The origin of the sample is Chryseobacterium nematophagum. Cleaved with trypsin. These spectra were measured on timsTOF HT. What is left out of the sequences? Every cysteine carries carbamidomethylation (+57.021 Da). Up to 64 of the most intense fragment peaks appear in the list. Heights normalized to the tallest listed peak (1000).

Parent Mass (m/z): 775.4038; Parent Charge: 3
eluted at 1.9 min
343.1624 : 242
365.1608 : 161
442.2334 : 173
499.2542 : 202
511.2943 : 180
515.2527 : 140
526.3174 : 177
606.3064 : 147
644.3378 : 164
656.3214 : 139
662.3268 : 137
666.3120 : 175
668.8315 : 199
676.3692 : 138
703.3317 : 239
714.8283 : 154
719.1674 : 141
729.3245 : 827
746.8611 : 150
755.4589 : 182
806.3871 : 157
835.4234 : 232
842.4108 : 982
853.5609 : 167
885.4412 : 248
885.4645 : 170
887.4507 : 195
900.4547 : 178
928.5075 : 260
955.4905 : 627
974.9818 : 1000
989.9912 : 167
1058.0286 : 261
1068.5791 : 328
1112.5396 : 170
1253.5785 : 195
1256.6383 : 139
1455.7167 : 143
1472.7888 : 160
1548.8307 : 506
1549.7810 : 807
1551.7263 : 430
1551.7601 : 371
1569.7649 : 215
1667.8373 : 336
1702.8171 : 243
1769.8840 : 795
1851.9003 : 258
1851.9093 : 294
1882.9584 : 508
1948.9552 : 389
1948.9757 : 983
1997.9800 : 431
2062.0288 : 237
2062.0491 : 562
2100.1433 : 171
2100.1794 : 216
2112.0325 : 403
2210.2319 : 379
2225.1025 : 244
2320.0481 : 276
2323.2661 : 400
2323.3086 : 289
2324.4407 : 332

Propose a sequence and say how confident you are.
VLNDITVDEWAIIIGGDSHTR [confident, 99%]

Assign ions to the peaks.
{"343.1624": "internal LND", "365.1608": "y7^2+", "442.2334": "b4", "729.3245": "y7", "842.4108": "y8", "885.4412": "y16^2+", "955.4905": "y9", "1068.5791": "y10", "1551.7601": "y14-18", "1569.7649": "y14", "1769.8840": "y16", "1882.9584": "y17", "1997.9800": "y18", "2112.0325": "y19", "2225.1025": "y20"}

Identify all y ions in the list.
y7, y8, y9, y10, y14, y16, y17, y18, y19 and y20.